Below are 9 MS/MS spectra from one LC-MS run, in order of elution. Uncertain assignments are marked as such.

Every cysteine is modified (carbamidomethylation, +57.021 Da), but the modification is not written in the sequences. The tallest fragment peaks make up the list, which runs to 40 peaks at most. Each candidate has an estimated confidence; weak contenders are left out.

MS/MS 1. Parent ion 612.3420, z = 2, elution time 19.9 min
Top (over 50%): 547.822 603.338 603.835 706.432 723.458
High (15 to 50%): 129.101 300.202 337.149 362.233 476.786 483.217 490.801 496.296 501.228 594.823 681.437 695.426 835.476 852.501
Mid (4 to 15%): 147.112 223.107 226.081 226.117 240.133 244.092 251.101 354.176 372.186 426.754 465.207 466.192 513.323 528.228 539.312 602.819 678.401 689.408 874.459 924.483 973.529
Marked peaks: -
Likeliest peptide: not identified

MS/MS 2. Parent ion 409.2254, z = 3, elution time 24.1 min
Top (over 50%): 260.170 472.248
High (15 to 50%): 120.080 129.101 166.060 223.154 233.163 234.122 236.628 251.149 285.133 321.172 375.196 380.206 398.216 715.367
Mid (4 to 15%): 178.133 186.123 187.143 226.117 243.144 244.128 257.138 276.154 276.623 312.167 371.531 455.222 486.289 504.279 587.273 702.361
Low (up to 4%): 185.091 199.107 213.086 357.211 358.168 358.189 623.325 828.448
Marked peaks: 120.080 F immonium; 185.091 internal DP-CO; 186.123 y1-NH3; 213.086 internal DP; 223.154 a2; 236.628 y4 2+; 243.144 y2-NH3; 244.128 internal KD; 251.149 b2; 260.170 y2; 285.133 y5-H2O 2+; 357.211 internal IKD; 358.168 y3-NH3; 358.189 y6 2+; 371.531 y9 3+; 375.196 y3; 380.206 b3-H2O; 398.216 b3; 455.222 y4-NH3; 472.248 y4; 504.279 internal FIKD; 587.273 y5; 715.367 y6; 828.448 y7
Likeliest peptide: LHFIKDPDGR(+28.03) (confidence 90%)
Order not shown by the fragments: G9-R10

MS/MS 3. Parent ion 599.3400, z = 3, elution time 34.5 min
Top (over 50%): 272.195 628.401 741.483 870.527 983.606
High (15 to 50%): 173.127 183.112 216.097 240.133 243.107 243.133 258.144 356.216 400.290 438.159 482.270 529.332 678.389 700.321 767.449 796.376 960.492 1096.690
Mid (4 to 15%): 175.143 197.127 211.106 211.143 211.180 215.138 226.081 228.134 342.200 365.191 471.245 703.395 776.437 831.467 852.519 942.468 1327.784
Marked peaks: -
Likeliest peptide: no peptide assigned

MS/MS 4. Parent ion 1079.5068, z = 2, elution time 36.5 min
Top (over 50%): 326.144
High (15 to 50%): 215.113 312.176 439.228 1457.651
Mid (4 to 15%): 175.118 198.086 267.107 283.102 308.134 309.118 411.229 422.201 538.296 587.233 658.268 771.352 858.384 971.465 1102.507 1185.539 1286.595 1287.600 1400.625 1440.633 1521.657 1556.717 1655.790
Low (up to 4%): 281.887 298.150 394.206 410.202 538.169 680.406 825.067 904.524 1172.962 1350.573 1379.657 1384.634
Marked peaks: 175.118 y1; 198.086 b2; 298.150 a3; 308.134 b3-H2O; 309.118 b3-NH3; 312.176 y2; 326.144 b3; 422.201 b4-NH3; 439.228 b4; 538.296 b5; 587.233 y4; 658.268 y5; 771.352 y6; 858.384 y7; 971.465 y8; 1102.507 y9; 1185.539 y10-CH4SO; 1286.595 y11-CH4SO; 1287.600 y11-CH4SO isotope; 1400.625 y12-CH4SO; 1457.651 y13-CH4SO; 1521.657 y13; 1556.717 y14-CH4SO; 1655.790 y15-CH4SO
Likeliest peptide: (+26.02)-NGQIVVGNTM(+15.99)MLSLACDHR (confidence 85%)
Order not shown by the fragments: N1-G2, G7-M10, C16-D17

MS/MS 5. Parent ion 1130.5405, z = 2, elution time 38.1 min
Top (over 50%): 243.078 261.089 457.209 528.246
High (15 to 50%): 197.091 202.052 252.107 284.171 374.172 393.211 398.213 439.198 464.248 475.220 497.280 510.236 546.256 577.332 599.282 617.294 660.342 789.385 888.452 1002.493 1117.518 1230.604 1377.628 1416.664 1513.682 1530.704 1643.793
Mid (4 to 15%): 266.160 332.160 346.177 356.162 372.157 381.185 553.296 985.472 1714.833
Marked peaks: 197.091 b2-CH4SO; 243.078 b2-H2O; 252.107 internal NH; 261.089 b2; 266.160 y2-H2O; 284.171 y2; 346.177 a3; 356.162 b3-H2O; 374.172 b3; 381.185 y3-NH3; 398.213 y3; 457.209 b4-H2O; 475.220 b4; 497.280 y4; 528.246 b5-H2O; 546.256 b5; 553.296 b6-CH4SO; 599.282 b6-H2O; 617.294 b6; 660.342 y5; 789.385 y6; 888.452 y7; 985.472 y8-NH3; 1002.493 y8; 1117.518 y9; 1230.604 y10; 1416.664 y12; 1513.682 y13-NH3; 1530.704 y13; 1643.793 y14; 1714.833 y15
Likeliest peptide: (+42.01)-AM(+15.99)ITAALNGELDNVEYVNHK (confidence 90%)
Order not shown by the fragments: A1-M2, G9-E10, H19-K20

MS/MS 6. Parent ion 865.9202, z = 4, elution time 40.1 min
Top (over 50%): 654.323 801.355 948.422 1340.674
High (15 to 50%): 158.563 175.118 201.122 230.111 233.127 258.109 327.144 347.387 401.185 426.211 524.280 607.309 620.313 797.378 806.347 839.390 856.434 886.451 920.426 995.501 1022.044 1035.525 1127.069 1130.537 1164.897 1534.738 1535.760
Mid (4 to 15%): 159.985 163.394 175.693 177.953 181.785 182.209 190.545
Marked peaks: 175.118 y1; 327.144 b2; 401.185 b6 2+; 426.211 b3; 524.280 y4; 654.323 b5; 797.378 y7; 801.355 b6; 920.426 a7; 948.422 b7; 1127.069 y22 2+; 1130.537 y10; 1340.674 y12; 1534.738 y14
Likeliest peptide: (+26.02)-HYVLDM(+15.99)FPYPSGAGLHVGHPLGYIASDVYSR (confidence 40%)

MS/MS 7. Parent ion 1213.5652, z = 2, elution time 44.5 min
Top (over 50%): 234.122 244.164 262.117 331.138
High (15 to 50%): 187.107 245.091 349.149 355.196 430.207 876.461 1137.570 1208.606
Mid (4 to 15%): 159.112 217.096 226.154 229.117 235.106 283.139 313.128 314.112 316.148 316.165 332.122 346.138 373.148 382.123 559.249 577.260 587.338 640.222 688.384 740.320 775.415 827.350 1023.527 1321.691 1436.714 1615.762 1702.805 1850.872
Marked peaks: -
Likeliest peptide: no confident match

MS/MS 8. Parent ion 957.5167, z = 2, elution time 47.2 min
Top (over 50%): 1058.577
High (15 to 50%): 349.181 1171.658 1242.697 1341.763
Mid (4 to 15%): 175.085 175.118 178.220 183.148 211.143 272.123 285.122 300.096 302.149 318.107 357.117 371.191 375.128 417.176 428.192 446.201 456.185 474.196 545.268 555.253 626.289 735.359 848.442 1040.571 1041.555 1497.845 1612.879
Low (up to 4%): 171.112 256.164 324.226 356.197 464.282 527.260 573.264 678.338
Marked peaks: 171.112 internal VA; 175.118 y1; 183.148 internal LP-CO; 211.143 internal LP; 256.164 internal GVV; 272.123 internal DGV; 302.149 b2; 318.107 internal W(+15.99)D; 324.226 internal LPI; 349.181 y3; 371.191 internal DGVV; 375.128 internal W(+15.99)DG; 417.176 b3; 446.201 y4-H2O; 456.185 b4-H2O; 474.196 b4; 545.268 a5; 555.253 b5-H2O; 573.264 b5; 678.338 y6; 735.359 y7; 848.442 y8; 1040.571 y10-H2O; 1041.555 y10-NH3; 1058.577 y10; 1171.658 y11; 1242.697 y12; 1341.763 y13; 1497.845 y15; 1612.879 y16
Likeliest peptide: VW(+15.99)DGVVALPIIGTLDSSR (confidence 75%)

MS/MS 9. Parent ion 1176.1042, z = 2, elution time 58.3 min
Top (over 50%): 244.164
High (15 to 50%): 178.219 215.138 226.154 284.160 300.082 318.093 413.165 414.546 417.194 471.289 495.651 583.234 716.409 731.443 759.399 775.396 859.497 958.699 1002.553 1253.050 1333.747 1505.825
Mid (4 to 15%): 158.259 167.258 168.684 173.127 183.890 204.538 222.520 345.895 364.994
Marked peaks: 215.138 internal LT; 226.154 y2-H2O; 244.164 y2; 300.082 b3-H2O; 318.093 b3; 413.165 b4-H2O; 417.194 internal DSLT; 471.289 y4; 731.443 y6; 859.497 y8; 1002.553 y9; 1333.747 y12; 1505.825 y14
Likeliest peptide: DDSLTSLNTAFAIE(+14.02)GAFINIPK (confidence 40%)

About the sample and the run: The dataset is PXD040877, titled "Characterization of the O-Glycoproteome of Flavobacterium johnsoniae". This sample is of Flavobacterium johnsoniae UW101 origin. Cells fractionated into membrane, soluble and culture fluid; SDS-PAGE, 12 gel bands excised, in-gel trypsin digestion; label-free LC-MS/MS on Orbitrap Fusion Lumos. Recorded for this sample: strain: UW101; material: soluble fraction; extract: SDS-PAGE gel bands, trypsin digest. The protease here was trypsin. The experiment used Orbitrap Fusion Lumos as its mass spectrometer.